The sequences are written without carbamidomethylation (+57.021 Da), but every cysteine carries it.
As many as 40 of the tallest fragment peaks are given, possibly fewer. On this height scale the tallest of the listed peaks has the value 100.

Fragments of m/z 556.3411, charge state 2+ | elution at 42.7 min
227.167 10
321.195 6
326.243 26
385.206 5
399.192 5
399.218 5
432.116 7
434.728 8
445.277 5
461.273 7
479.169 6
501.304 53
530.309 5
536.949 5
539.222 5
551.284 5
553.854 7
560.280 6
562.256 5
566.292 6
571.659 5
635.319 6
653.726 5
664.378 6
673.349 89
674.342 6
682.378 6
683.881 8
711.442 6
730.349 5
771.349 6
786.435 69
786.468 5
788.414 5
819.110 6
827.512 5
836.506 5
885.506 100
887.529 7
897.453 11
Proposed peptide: IIVIGDPSIGK, 90%
Modifications: none; Calculated mass: 1110.6649 Da; Mass error: +2.5 ppm; Backbone bonds with an ion: 4 of 10; From protein: GTP-binding protein (NEF87_000412, A0ABY6HML5); Protein positions: 21-31; Protein's organism: Candidatus Lokiarchaeum; Neutral mass: 1110.668 Da; Residues whose order the peaks leave open: G5-D6, P7-K11
Peak annotations: 501.304 -> y5; 673.349 -> y7; 786.435 -> y8; 885.506 -> y9; 326.243 -> b3; 385.206 -> y8-NH3 2+

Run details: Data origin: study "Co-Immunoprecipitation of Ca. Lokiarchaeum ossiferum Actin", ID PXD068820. The sample material stems from Candidatus Lokiarchaeum ossiferum. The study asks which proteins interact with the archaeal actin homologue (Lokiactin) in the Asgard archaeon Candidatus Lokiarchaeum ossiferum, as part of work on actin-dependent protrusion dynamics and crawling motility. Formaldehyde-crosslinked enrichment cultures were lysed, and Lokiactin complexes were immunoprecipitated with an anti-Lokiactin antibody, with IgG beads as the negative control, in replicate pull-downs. Sample conditions: material: formaldehyde-crosslinked cell lysate; treatment: IgG beads (control); extract: immunoprecipitation, on-bead digest. Proteolysis: trypsin. The spectra were recorded on timsTOF HT.